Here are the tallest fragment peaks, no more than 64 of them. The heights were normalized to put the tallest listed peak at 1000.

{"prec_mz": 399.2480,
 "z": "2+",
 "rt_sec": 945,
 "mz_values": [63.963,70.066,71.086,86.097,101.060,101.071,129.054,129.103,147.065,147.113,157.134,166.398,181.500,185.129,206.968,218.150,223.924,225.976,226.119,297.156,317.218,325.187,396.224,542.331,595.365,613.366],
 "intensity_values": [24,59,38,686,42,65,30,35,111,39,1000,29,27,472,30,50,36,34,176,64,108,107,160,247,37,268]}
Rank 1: AIAPQVAK (0.99)
Elemental formula: C36H64N10O10 | Calculated monoisotopic mass: 796.4807 Da | Explained intensity: 89% | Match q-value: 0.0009 | Source protein: Thioredoxin domain-containing protein (SMACR_04684, A0A8S8ZNI7) | Measured neutral mass: 796.481 Da | Residues the ladder does not order: A1-I2, P4-Q5
Peaks accounted for: y1 at 147.113, y2 at 218.150, y3 at 317.218, y5 at 542.331, y6 at 613.366, b2 at 185.129, y1-18 at 129.103, a2 at 157.134, internal-PQ at 226.119, internal-APQ at 297.156, internal-PQV at 325.187, internal-APQV at 396.224, imm P at 70.066, imm L/I at 86.097, imm Q at 101.071

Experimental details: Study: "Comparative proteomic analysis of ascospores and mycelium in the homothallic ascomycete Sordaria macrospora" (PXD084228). Taxonomy: Sordaria macrospora. The proteins were cleaved with trypsin. Note that the data were acquired on Q Exactive HF with HCD fragmentation.